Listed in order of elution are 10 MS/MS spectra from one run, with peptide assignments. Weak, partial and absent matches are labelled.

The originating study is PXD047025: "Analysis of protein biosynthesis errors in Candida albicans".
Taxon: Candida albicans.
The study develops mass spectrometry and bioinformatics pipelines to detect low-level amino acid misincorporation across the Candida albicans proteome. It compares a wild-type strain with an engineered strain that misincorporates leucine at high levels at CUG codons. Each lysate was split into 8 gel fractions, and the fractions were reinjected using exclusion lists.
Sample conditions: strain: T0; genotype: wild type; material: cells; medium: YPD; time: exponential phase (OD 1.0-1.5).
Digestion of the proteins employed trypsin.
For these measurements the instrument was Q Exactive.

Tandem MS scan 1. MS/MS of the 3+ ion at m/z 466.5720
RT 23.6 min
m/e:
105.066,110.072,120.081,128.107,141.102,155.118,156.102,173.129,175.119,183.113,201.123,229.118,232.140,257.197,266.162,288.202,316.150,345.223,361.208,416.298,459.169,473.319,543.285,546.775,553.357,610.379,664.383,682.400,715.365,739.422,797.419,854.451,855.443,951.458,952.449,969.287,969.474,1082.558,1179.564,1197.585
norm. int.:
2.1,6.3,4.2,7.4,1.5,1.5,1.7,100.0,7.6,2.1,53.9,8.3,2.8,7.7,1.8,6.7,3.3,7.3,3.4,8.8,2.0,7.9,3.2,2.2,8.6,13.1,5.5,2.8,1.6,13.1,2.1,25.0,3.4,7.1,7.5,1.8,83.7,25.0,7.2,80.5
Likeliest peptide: SIDIDDEH[Carbamidomethyl]KLR [35%]; or SIDIDDEHK[Carbamidomethyl]LR [15%]; or SIDIDD[Carbamidomethyl]EHKLR [15%]; or SIDIDDE[Carbamidomethyl]HKLR [10%]
What each peak is under the best match: 110.072: imm. H | 173.129: a2 | 175.119: y1 | 183.113: b2-H2O | 201.123: b2 | 229.118: internal ID | 288.202: y2 | 316.150: b3 | 361.208: y5-H2O++ | 416.298: y3 | 459.169: internal DIDD | 610.379: y4 | 739.422: y5 | 854.451: y6 | 951.458: y7-H2O | 952.449: y7-NH3 | 969.474: y7 | 1082.558: y8 | 1197.585: y9

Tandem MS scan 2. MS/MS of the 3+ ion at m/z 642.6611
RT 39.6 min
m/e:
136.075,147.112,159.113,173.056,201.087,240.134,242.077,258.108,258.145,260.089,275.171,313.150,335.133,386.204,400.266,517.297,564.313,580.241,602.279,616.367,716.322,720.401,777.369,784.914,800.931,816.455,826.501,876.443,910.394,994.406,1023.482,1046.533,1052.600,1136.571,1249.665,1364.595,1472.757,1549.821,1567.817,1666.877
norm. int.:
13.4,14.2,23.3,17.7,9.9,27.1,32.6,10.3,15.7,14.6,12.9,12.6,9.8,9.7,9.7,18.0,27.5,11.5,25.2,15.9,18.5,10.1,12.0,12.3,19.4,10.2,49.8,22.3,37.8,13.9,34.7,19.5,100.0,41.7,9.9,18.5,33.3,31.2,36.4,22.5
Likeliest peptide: N[Deamidated]GSVEEEKPEPLVIEQK [90%]
What each peak is: 147.112: y1 | 173.056: b2 | 242.077: b3-H2O | 258.108: internal EQ | 258.145: y2-NH3 | 260.089: b3 | 275.171: y2 | 386.204: y3-H2O | 517.297: y4 | 616.367: y5 | 826.501: y7 | 1052.600: y9 | 1549.821: y13-H2O | 1567.817: y13 | 1666.877: y14

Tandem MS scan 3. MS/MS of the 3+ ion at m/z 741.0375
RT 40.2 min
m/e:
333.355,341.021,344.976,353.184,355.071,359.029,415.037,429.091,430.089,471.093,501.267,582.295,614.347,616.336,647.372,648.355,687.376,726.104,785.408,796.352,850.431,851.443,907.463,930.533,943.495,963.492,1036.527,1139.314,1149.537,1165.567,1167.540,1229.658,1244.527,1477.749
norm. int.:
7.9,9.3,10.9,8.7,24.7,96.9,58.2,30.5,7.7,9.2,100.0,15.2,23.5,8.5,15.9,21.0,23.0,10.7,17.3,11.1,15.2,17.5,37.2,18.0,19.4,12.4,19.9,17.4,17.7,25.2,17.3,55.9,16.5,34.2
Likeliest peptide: VSDAIKEYGN[Deamidated]SINNTIPQEK [60%]
What each peak is: 501.267: y4 | 614.347: b6 | 943.495: y8 | 963.492: b9

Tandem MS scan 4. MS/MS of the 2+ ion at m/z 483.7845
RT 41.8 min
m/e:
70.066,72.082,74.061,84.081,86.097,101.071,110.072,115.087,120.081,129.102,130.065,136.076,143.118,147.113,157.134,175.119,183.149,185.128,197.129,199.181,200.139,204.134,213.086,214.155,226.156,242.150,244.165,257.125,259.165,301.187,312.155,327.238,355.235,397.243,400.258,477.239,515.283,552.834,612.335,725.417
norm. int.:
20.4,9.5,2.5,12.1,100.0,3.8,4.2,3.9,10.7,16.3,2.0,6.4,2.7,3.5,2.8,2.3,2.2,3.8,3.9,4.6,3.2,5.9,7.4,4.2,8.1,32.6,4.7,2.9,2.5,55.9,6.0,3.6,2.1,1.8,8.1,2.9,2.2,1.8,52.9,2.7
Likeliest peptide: AGIIPD[Carbamidomethyl]VPK [45%]
What each peak is: 70.066: imm. P | 72.082: imm. V | 84.081: imm. K-NH3 | 86.097: imm. L/I | 101.071: a2 | 129.102: y1-H2O | 147.113: y1 | 197.129: internal VP | 214.155: a3 | 226.156: y2-H2O | 242.150: b3 | 244.165: y2 | 327.238: a4 | 355.235: b4 | 515.283: y4 | 612.335: y5 | 725.417: y6

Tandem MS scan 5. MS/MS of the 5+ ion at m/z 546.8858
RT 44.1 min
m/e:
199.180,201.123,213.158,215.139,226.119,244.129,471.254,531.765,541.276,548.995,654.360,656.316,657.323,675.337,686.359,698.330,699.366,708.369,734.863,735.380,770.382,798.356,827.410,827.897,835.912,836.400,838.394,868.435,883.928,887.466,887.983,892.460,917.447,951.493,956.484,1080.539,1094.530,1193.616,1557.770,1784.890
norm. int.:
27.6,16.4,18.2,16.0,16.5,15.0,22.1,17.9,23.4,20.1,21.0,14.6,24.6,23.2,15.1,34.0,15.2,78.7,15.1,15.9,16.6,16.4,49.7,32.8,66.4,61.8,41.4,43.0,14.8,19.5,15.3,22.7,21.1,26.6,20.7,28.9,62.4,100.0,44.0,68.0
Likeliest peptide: DKNIGEN[Deamidated]GKPEQIIIEDKYEIQR [80%]; or DKNIGENGKPEQ[Deamidated]IIIEDKYEIQR [5%]
What each peak is under the best match: 226.119: b2-H2O | 244.129: b2 | 471.254: b4 | 531.765: y8-H2O++ | 656.316: b12++ | 657.323: b6 | 708.369: y5 | 887.466: y14++ | 951.493: y7 | 1080.539: y8 | 1193.616: y9

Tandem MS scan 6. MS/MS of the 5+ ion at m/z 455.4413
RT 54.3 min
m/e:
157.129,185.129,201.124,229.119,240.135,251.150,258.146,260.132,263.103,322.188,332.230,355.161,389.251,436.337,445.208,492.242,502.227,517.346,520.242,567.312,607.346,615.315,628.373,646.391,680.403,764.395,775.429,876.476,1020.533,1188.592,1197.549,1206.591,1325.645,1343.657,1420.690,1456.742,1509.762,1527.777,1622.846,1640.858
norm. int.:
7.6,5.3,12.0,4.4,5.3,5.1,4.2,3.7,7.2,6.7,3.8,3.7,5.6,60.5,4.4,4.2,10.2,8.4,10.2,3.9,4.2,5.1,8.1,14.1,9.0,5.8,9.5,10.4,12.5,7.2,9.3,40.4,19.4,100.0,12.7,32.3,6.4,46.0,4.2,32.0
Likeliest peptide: FDLGSLLALHGEGSTEEKGK[Carbamidomethyl]K [60%]; or FDLGSLLALHGEGSTEEK[Carbamidomethyl]GKK [5%]; or FDLGSLLALHGEGSTEEKGKK[Carbamidomethyl] [5%]
What each peak is under the best match: 185.129: internal LA | 201.124: internal SL | 229.119: internal DL | 240.135: internal EK-H2O | 251.150: internal LH | 258.146: internal EK | 263.103: b2 | 322.188: internal ALH | 332.230: y2 | 389.251: y3 | 492.242: a5 | 502.227: b5-H2O | 517.346: y4 | 520.242: b5 | 615.315: b6-H2O | 628.373: y5-H2O | 646.391: y5 | 764.395: y14++ | 775.429: y6 | 876.476: y7 | 1020.533: y9 | 1188.592: y11-H2O | 1206.591: y11 | 1325.645: y12-H2O | 1343.657: y12 | 1456.742: y13 | 1509.762: y14-H2O | 1527.777: y14 | 1622.846: y15-H2O | 1640.858: y15

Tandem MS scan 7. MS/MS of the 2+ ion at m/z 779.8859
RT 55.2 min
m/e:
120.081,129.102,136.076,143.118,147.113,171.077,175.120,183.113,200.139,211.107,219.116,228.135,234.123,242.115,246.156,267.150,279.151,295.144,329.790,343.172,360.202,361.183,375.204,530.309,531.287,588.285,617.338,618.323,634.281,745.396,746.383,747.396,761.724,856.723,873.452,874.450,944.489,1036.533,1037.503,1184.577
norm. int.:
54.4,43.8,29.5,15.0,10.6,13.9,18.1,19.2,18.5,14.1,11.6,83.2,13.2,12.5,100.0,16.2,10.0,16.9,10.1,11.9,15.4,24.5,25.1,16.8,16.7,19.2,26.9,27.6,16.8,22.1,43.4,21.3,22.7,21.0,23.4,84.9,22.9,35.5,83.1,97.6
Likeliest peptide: LNFFYQQSAVN[Deamidated]AR [90%]
What each peak is: 120.081: imm. F | 136.076: imm. Y | 175.120: y1 | 200.139: a2 | 211.107: b2-NH3 | 228.135: b2 | 246.156: y2 | 267.150: internal FF-CO | 295.144: internal FF | 343.172: y3-H2O | 361.183: y3 | 375.204: b3 | 531.287: y5 | 618.323: y6 | 746.383: y7 | 874.450: y8 | 1037.503: y9 | 1184.577: y10

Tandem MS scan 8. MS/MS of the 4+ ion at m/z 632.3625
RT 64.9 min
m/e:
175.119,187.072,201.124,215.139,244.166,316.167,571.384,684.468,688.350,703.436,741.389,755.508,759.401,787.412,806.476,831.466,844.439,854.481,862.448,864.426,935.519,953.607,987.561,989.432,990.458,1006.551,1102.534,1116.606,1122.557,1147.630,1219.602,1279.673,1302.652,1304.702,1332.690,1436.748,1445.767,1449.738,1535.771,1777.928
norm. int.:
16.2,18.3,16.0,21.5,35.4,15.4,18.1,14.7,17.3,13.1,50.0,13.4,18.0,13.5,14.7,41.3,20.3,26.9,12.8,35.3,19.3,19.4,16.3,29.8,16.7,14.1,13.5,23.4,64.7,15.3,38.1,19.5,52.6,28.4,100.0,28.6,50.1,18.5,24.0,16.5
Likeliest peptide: NKDKVH[Carbamidomethyl]DLDPLLAGPTAIITIPK [10%]; or NKDKVHDLD[Carbamidomethyl]PLLAGPTAIITIPK [5%]; or NKDKVHD[Carbamidomethyl]LDPLLAGPTAIITIPK [5%]; or NKD[Carbamidomethyl]KVHDLDPLLAGPTAIITIPK [5%]
What each peak is under the best match: 244.166: y2 | 571.384: y5 | 684.468: y6 | 755.508: y7 | 787.412: b14++ | 953.607: y9 | 1122.557: b9 | 1219.602: b10 | 1304.702: a11 | 1332.690: b11 | 1445.767: b12

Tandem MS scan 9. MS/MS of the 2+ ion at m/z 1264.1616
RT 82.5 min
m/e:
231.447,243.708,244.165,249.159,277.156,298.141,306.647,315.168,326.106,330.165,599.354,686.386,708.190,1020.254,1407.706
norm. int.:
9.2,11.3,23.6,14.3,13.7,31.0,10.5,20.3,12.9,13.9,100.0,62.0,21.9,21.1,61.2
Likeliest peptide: LYINSLSQSISAYESALSPLQNK isolated at M+1 [60%]
What each peak is: 249.159: a2 | 277.156: b2 | 315.168: internal INS | 599.354: y5 | 686.386: y6 | 1407.706: y13

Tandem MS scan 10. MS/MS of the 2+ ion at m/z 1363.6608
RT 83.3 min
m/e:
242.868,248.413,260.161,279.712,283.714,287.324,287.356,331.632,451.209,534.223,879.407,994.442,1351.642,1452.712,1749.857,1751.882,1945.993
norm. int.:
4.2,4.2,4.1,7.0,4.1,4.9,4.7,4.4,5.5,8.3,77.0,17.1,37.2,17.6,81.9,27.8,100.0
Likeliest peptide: TYANETTPVPSITPLFN[Deamidated]GANWFER [90%]
What each peak is: 879.407: y7 | 994.442: y8 | 1351.642: y11 | 1452.712: y12 | 1749.857: y15 | 1945.993: y17